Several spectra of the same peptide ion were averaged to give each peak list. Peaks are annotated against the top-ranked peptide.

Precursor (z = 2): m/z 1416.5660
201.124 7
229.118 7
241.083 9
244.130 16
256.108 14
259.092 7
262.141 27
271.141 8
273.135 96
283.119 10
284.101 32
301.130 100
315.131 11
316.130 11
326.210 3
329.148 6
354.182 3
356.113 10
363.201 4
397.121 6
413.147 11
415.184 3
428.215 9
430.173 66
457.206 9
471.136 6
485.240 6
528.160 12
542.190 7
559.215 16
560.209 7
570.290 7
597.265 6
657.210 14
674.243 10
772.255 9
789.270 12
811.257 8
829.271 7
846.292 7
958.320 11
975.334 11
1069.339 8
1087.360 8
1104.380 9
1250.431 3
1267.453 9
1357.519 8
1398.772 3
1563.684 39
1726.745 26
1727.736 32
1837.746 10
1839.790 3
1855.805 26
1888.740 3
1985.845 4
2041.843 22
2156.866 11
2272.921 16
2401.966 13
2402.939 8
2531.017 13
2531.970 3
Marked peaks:
262.141	y2
301.130	b2
430.173	b3
559.215	b4
674.243	b5
789.270	b6
846.292	b7
975.334	b8
1104.380	b9
1267.453	b10
244.130	y2-H2O
1839.790	y18-H2O
283.119	b2-H2O
284.101	b2-NH3
413.147	b3-NH3
542.190	b4-NH3
657.210	b5-NH3
829.271	b7-NH3
1087.360	b9-NH3
273.135	a2
201.124	int(DL-CO)
229.118	int(DL)
241.083	int(EE-H2O)
259.092	int(EE)
271.141	int(AQA)
315.131	int(DAQ)
316.130	int(WE)
329.148	int(AAAD)
415.184	int(DLAD)
560.209	b4 iso1
Peptide call: NWEEDDGEEYCTAAADLADAQAVCDK (0.90)
Elemental formula: C116H170N30O49S2 | Calculated monoisotopic mass: 2831.1174 Da | Intensity explained: 60% | Source protein: tRNA-specific 2-thiouridylase MnmA (mnmA, P25745) | Position in protein: 39-64 | Protein's organism: Escherichia coli

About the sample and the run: The specimen is from Escherichia coli. MS/MS fragmentation: HCD.